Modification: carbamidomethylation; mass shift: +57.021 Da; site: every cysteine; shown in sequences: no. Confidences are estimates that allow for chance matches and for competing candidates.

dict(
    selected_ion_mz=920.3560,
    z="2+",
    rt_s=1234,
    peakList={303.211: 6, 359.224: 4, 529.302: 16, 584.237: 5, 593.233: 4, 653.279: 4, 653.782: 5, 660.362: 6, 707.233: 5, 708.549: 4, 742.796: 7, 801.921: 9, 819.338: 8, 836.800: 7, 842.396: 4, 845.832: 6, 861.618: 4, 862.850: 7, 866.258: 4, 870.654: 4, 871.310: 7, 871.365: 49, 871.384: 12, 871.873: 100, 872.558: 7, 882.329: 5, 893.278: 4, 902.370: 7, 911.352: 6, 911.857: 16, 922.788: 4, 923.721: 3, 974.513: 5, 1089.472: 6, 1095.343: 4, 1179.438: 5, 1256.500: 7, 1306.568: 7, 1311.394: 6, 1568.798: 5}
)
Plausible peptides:
- DSAYFS[Phospho]DNDSEPEKR - 80%
- DSAY[Phospho]FSDNDSEPEKR - 10%
- DSAYFSDNDS[Phospho]EPEKR - 10%
The fragments leave the site open.
Protein match: Serine/threonine-protein kinase LMTK2 (LMTK2, Q8IWU2) | Taxon: Homo sapiens
Fragment annotation, taking the likeliest candidate: [(303.21, "y2"), (529.30, "y4"), (584.24, "b5"), (653.28, "y11-H3PO4++"), (653.78, "y11-H3PO4++ isotope"), (819.34, "y13++"), (842.40, "y7-H2O"), (862.85, "y14++"), (866.26, "b7"), (871.37, "prec-H3PO4++"), (871.87, "prec-H3PO4++ isotope"), (882.33, "b8-H3PO4"), (911.35, "prec-H2O++"), (911.86, "prec-NH3++"), (1089.47, "y9"), (1095.34, "b9"), (1256.50, "y10"), (1311.39, "b11")]

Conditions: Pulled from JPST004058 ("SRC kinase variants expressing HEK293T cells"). The origin of the sample is Homo sapiens. Conditions of this sample: strain: HEK293T; material: cell lysate; extract: TiO2 phosphopeptide enrichment. Protease used: trypsin.